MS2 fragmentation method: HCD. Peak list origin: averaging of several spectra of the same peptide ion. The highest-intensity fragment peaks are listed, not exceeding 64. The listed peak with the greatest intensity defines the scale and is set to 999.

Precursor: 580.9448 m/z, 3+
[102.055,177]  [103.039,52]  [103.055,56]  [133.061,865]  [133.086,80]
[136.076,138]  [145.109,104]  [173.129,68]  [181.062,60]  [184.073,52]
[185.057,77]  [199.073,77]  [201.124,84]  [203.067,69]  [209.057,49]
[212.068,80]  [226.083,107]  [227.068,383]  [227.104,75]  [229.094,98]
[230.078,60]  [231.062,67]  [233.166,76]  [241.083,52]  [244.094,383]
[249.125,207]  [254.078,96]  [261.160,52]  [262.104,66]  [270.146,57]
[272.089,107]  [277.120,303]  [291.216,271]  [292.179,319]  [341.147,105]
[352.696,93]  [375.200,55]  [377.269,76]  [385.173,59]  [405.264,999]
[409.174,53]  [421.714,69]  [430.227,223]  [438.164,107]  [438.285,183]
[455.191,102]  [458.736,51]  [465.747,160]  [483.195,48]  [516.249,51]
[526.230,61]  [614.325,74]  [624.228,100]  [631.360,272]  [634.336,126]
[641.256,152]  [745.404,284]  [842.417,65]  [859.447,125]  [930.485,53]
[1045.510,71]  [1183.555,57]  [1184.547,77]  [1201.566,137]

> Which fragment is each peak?
133.06 y1, 262.10 y2, 409.17 y3, 292.18 b1, 405.26 b2, 631.36 b4, 745.40 b5, 859.45 b6, 930.49 b7, 1045.51 b8, 244.09 y2-H2O, 842.42 b6-NH3, 1201.57 b10-H2O, 377.27 a2, 173.13 int. SI-CO, 185.06 int. DS-H2O, 201.12 int. SI, 203.07 int. DS, 227.10 int. PE, 229.09 int. NN, 233.17 int. IF-CO, 249.13 int. FE-CO, 261.16 int. IF, 277.12 int. FE, 341.15 int. PEN, 455.19 int. PENN, 526.23 int. PENNA, 641.26 int. PENNAD, 102.06 immonium E, 145.11 tag ion

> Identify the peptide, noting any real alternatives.
[iTRAQ4plex]-FIPENNADSSIFEN 99%

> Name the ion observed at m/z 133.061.
Ion: y1. m/z: 133.061. Corresponds to the last residue (N), charge 1+.

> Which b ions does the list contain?
b1, b2, b4, b5, b6, b7 and b8.

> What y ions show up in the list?
y1, y2 and y3.